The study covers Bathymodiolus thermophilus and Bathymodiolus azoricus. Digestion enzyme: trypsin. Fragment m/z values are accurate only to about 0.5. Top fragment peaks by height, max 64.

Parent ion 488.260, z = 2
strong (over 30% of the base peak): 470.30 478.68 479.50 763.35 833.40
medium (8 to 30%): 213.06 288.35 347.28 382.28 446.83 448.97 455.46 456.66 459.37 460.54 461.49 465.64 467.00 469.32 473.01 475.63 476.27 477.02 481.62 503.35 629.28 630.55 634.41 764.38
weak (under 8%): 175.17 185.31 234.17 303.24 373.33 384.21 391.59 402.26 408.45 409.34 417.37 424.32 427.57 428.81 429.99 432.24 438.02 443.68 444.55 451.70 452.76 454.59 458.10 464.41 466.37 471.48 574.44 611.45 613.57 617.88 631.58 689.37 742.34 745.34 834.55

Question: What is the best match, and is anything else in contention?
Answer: AAGSDAGVISK (prob. 0.99)

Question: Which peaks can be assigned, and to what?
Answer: y_2 = 234.17 | y_3 = 347.28 | b_5-H2O = 384.21 | b_5 = 402.26 | p-H2O 2+ = 479.50 | y_5 = 503.35 | y_6 = 574.44 | b_8 = 629.28 | y_7 = 689.37 | b_9 = 742.34 | y_9 = 833.40 | y_9 iso1 = 834.55

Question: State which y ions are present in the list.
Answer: y2, y3, y5, y6, y7 and y9.

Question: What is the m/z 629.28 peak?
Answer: The ion b_8 accounts for m/z 629.28: the first 8 residues (AAGSDAGV), charge 1+.

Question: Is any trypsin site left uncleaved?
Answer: No missed cleavages.

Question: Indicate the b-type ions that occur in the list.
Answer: b5, b8 and b9.